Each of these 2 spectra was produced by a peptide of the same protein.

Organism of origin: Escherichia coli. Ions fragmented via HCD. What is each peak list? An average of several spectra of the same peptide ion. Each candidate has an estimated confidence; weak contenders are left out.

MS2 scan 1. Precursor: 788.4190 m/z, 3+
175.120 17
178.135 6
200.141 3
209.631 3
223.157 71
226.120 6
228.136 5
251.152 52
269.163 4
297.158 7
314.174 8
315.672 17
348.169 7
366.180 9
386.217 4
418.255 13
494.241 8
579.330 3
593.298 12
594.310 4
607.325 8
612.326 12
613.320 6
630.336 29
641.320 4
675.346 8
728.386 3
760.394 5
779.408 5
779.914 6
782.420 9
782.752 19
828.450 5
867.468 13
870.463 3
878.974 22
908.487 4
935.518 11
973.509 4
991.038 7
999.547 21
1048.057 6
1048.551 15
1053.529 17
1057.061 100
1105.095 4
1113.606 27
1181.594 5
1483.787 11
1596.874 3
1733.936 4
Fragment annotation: y1 = 175.120, y3 = 418.255, y3++ = 209.631, y5 = 630.336, y5++ = 315.672, y12++ = 728.386, y14++ = 828.450, y15++ = 878.974, y16++ = 935.518, y17++ = 999.547, y18++ = 1057.061, y19++ = 1113.606, b2 = 251.152, b3 = 366.180, b4 = 494.241, b5 = 607.325, b8 = 908.487, b15 = 1733.936, b15++ = 867.468, b17++ = 973.509, y5-H2O = 612.326, y15-NH3++ = 870.463, y17-NH3++ = 991.038, y18-H2O++ = 1048.057, y18-NH3++ = 1048.551, y19-NH3++ = 1105.095, b3-H2O = 348.169, a2 = 223.157, a5 = 579.330, parent-H2O+++ = 782.420, parent-NH3+++ = 782.752, int. LN-CO = 200.141, int. LN = 228.136, y5-H2O isotope = 613.320
Peptide candidates:
* HIDQITTVLNQLKNDPDSRR | 99%

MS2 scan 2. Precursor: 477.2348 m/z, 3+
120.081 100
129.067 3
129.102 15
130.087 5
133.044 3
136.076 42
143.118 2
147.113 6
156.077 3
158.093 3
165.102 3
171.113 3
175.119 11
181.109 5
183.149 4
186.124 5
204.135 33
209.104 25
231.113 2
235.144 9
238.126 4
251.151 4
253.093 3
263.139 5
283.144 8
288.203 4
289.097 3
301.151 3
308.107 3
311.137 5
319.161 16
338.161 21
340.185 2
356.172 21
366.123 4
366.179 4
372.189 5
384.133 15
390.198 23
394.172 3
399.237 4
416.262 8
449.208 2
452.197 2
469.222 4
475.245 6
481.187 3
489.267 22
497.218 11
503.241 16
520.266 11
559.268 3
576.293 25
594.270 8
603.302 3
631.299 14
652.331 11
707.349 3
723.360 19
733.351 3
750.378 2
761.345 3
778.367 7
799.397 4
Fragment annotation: y1 = 147.113, y2 = 204.135, y3 = 319.161, y4 = 390.198, y5 = 489.267, y6 = 652.331, y7 = 799.397, b2 = 209.104, b3 = 356.172, b4 = 503.241, b5 = 631.299, b6 = 778.367, y1-H2O = 129.102, y1-NH3 = 130.087, y2-H2O = 186.124, y3-H2O = 301.151, y4-H2O = 372.189, b3-H2O = 338.161, b6-NH3 = 761.345, a2 = 181.109, a4 = 475.245, a5 = 603.302, a6 = 750.378, int. VA-CO = 143.118, int. VA = 171.113, int. YV-CO = 235.144, int. YV = 263.139, int. FY-CO = 283.144, int. FY = 311.137, int. AFF = 366.179, int. YVAD = 449.208, immonium F = 120.081, immonium Y = 136.076
Peptide candidates:
* HAFFQFYVADGK | 99%

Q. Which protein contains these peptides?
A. Thymidylate synthase (thyA, P0A884).

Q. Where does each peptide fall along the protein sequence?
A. HIDQITTVLNQLKNDPDSRR (108-127), HAFFQFYVADGK (147-158).

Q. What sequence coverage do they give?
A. covered=32; length=264 residues; coverage=12%